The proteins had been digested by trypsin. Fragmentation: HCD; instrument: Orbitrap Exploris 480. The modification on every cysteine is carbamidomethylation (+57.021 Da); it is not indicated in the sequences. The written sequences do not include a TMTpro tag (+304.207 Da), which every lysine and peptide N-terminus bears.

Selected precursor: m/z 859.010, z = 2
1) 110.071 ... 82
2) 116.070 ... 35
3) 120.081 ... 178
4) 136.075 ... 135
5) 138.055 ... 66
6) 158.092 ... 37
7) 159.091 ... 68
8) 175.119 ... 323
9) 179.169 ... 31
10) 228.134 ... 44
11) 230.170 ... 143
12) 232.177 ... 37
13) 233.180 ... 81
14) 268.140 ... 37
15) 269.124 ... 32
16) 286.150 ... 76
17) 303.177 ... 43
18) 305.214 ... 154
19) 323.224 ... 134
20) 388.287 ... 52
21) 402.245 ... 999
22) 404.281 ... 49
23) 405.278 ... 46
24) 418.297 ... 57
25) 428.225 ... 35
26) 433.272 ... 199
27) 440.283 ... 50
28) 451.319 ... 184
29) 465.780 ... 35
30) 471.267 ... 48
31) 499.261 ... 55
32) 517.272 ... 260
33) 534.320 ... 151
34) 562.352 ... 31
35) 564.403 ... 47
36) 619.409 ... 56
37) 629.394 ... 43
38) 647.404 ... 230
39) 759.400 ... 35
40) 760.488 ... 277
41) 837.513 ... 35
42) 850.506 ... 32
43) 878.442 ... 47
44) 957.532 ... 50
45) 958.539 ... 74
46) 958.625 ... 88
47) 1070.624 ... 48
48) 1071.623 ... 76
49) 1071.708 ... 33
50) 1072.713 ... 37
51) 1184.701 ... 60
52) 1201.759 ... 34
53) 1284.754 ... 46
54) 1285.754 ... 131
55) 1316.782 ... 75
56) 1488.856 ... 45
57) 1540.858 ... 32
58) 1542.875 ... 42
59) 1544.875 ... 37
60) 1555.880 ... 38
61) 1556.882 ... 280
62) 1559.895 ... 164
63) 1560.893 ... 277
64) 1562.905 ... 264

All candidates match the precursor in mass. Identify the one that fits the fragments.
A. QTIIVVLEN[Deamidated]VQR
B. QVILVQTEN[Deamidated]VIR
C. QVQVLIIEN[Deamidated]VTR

Option A. b and y ions matched in the spectrum: 14 for A, 3 for B and 4 for C.

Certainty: 0.99
Labelled peaks:
158.092,y(1)-NH3
175.119,y(1)
228.134,int(VQ)
286.150,y(2)-NH3
303.177,y(2)
305.214,cleaved tag
402.245,y(3)
405.278,a(1)
433.272,b(1)
499.261,y(4)-H2O
517.272,y(4)
534.320,b(2)
619.409,a(3)
629.394,b(3)-H2O
647.404,b(3)
759.400,y(6)
760.488,b(4)
850.506,p-NH3++
957.532,y(8)
958.625,b(6)
1070.624,y(9)
1071.708,b(7)
1072.713,b(7) isotope
1284.754,y(11)